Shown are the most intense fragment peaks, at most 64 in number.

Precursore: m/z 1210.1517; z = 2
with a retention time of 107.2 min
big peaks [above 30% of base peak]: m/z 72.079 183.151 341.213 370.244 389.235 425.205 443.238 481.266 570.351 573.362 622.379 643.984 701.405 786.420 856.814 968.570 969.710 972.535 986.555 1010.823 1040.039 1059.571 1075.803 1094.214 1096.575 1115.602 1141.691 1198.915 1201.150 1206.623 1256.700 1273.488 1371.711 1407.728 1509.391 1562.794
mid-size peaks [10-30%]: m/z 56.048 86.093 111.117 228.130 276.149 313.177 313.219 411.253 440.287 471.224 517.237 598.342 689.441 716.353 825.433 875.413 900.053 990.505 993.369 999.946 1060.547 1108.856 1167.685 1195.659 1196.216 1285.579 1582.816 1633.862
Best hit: AGVLVGTGMGGLTVFSDGVQALIEK (prob. 90%)
PTMs: none; Molecular formula: C107H179N27O34S; Calculated mass: 2418.2828 Da; Mass error: +2.5 ppm; Share of listed intensity explained: 37%; Bond coverage: 10 of 24; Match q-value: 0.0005; Measured neutral mass: 2418.289 Da; Order not fixed by the main ion series: A1-V3, G6-M9, G10-V14, G18-Q20, A21-L22, I23-K25
Marked peaks:
- y3, 389.235
- y5, 573.362
- y9, 972.535
- y10, 1059.571
- y11, 1206.623
- y16, 1633.862
- y20^2, 990.505
- y21^2, 1040.039
- y22^2, 1096.575
- b3, 228.130
- b4, 341.213
- b5, 440.287
- b9, 786.420
- b17, 1562.794
- b10-18, 825.433
- b14-18, 1195.659
- a4, 313.219
- p-18^2, 1201.150
- imm V, 72.079
- imm L/I, 86.093

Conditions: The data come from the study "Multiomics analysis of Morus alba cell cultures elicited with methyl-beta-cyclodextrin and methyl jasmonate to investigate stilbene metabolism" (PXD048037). The material is from Morus alba. Recorded for this sample: material: suspension culture cells; extract: total protein, phenol extraction, tryptic digest; time: 24 h. Digested with trypsin. Mass spectrometer: 6550 iFunnel Q-TOF LC/MS. Fragmentation method: CID.